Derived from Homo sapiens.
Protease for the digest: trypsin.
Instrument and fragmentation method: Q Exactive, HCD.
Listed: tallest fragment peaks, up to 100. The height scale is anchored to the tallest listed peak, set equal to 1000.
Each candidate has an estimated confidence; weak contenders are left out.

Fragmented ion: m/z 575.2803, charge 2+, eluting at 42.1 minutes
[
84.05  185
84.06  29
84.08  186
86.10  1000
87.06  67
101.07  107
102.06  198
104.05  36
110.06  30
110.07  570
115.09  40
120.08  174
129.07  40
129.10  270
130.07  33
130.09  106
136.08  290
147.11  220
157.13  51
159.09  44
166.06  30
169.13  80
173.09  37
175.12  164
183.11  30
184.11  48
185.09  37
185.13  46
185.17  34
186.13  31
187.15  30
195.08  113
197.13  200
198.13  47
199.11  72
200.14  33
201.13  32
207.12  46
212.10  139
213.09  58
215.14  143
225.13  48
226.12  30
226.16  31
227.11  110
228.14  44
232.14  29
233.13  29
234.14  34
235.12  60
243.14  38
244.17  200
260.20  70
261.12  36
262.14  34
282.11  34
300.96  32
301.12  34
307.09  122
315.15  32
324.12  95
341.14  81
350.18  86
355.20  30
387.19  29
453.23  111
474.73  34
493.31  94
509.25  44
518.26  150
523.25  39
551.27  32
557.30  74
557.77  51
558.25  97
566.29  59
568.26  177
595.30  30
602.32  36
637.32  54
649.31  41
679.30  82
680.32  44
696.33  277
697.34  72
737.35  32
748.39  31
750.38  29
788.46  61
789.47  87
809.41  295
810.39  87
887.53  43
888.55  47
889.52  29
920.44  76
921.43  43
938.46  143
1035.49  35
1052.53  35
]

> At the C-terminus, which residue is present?
It is arginine (R).

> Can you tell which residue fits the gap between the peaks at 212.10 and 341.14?
Gap: 129.04 | Match: glutamate (E) | Residue mass: 129.04

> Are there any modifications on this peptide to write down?
No, none.

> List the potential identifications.
1. NPEIQDFMR 0.99

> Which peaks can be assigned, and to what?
[(84.05, "imm E-H2O"), (86.10, "imm L/I"), (87.06, "a(1)"), (101.07, "imm Q"), (102.06, "imm E"), (104.05, "imm M"), (120.08, "imm F"), (175.12, "y(1)"), (184.11, "a(2)"), (195.08, "b(2)-NH3"), (212.10, "b(2)"), (324.12, "b(3)-NH3"), (341.14, "b(3)"), (453.23, "y(3)"), (509.25, "y(8)-H2O 2+"), (518.26, "y(8) 2+"), (568.26, "y(4)"), (679.30, "b(6)-H2O"), (696.33, "y(5)"), (809.41, "y(6)"), (920.44, "y(7)-H2O"), (921.43, "y(7)-NH3"), (938.46, "y(7)"), (1035.49, "y(8)")]

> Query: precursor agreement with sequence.
m/z (calc) = 575.2715; error = +15.3 ppm.

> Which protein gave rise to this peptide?
Beta-hexosaminidase subunit alpha (HEXA, P06865), residues 332 to 340.

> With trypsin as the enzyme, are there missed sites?
No missed sites.

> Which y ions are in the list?
y1, y3, y4, y5, y6, y7 and y8.